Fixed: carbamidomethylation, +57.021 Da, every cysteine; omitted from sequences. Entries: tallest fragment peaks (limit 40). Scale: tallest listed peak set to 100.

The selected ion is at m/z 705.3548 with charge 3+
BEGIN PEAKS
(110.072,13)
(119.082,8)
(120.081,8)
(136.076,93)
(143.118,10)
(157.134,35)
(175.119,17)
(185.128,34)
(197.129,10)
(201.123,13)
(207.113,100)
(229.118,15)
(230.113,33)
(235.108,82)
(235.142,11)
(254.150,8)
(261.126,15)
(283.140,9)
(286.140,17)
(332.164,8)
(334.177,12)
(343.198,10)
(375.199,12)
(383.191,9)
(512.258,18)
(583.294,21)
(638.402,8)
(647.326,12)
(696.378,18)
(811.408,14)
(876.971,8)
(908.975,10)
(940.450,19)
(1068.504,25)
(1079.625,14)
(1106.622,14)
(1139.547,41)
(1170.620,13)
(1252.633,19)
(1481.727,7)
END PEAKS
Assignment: AYVEGITQLAQEDIAHAER (very strong)
Theoretical neutral mass: 2113.0440 Da
Precursor error: -0.7 ppm
Explained intensity: 79%
Cleavages seen: 13 of 18
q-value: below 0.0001
Source protein: Homoserine dehydrogenase (L490_1718, A0ABR4RE89)
Species: Bordetella bronchiseptica
Observed mass: 2113.043 Da
Matched peaks:
BEGIN PEAKS
(110.072,13) = H immonium
(119.082,8) = n/a
(120.081,8) = n/a
(136.076,93) = Y immonium
(143.118,10) = n/a
(157.134,35) = LA-28 internal
(175.119,17) = y1
(185.128,34) = LA internal
(197.129,10) = n/a
(201.123,13) = VE-28 internal
(207.113,100) = a2
(229.118,15) = VE internal
(230.113,33) = TQ internal
(235.108,82) = b2
(235.142,11) = n/a
(254.150,8) = n/a
(261.126,15) = n/a
(283.140,9) = n/a
(286.140,17) = VEG internal
(332.164,8) = n/a
(334.177,12) = b3
(343.198,10) = ITQ internal
(375.199,12) = y3
(383.191,9) = n/a
(512.258,18) = y4
(583.294,21) = y5
(638.402,8) = n/a
(647.326,12) = n/a
(696.378,18) = y6
(811.408,14) = y7
(876.971,8) = n/a
(908.975,10) = n/a
(940.450,19) = y8
(1068.504,25) = y9
(1079.625,14) = n/a
(1106.622,14) = n/a
(1139.547,41) = y10
(1170.620,13) = n/a
(1252.633,19) = y11
(1481.727,7) = y13
END PEAKS

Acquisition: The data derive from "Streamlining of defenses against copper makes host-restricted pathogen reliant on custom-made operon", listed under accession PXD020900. Sample organism: Bordetella bronchiseptica. Recorded for this sample: material: cells; medium: Stainer-Scholte medium. The proteins had been digested by trypsin. MS instrument: Q Exactive.